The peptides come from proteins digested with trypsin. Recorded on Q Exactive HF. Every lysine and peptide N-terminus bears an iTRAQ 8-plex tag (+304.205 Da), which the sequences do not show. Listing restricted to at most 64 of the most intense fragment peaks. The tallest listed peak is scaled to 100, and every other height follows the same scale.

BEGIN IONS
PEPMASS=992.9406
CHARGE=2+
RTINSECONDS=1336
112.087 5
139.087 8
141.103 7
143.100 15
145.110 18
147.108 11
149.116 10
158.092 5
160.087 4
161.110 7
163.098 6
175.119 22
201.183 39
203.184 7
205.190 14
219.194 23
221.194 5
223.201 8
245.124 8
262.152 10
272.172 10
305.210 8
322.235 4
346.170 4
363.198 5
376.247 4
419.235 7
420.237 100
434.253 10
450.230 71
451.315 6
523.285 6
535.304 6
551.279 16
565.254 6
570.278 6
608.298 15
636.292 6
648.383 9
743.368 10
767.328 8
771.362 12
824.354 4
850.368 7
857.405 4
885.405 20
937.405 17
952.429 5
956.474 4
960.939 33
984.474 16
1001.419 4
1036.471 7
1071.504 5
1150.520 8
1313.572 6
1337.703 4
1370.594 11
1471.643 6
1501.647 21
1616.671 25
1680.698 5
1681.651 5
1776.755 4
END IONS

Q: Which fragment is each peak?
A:
mz,ion
175.119,y1
262.152,y2
363.198,y3
450.230,y4
565.254,y5
636.292,y6
767.328,y7
420.237,b1
551.279,b2
608.298,b3
771.362,b4
885.405,b5
984.474,b6
1071.504,b7
158.092,y1-NH3
245.124,y2-NH3
346.170,y3-NH3
850.368,y8-CH4SO
937.405,y9-CH4SO
1036.471,y10-CH4SO
1150.520,y11-CH4SO
1313.572,y12-CH4SO
1370.594,y13-CH4SO
1471.643,b11-CH4SO
523.285,a2
743.368,a4
857.405,a5
956.474,a6
960.939,parent-CH4SO²⁺
112.087,imm R-NH3
305.210,whole tag

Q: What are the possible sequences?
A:
#1 DMGYNVSM(ox)MADSTSR - 95%
#2 DMGYNVSMM(ox)ADSTSR - 5%

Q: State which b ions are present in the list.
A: b1, b2, b3, b4, b5, b6 and b7.